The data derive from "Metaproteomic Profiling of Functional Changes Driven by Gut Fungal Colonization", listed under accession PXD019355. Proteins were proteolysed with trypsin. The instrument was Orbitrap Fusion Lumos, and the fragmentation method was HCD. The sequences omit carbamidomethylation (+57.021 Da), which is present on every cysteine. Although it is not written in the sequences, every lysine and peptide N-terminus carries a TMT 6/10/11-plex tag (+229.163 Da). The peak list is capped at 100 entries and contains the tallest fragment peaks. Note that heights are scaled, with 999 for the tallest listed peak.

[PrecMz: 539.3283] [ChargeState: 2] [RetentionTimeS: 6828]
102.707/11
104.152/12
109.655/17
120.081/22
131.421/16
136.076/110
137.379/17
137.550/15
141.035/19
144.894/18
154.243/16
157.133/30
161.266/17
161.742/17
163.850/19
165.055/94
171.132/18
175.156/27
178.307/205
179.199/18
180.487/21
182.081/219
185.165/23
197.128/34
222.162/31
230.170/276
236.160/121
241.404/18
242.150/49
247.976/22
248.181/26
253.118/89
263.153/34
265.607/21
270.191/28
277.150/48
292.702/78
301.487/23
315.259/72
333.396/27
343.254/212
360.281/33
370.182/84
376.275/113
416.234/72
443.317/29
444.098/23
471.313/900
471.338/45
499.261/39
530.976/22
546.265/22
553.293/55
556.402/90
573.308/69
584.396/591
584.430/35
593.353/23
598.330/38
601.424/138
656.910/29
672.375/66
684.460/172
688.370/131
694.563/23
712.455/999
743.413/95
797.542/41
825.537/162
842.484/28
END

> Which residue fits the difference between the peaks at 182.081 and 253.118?
The distance between the peaks is 71.037, which fits the residue mass of alanine (A), 71.037.

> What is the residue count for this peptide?
Peptide length = 7 residues.

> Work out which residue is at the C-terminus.
Tyrosine, Y.

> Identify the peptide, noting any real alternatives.
LQLQLAY (0.98)

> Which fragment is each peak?
m/z 182.081: y1
m/z 253.118: y2
m/z 343.254: b1
m/z 471.313: b2
m/z 584.396: b3
m/z 712.455: b4
m/z 825.537: b5
m/z 315.259: a1
m/z 443.317: a2
m/z 556.402: a3
m/z 684.460: a4
m/z 797.542: a5
m/z 242.150: int. QL
m/z 136.076: immonium Y
m/z 230.170: whole tag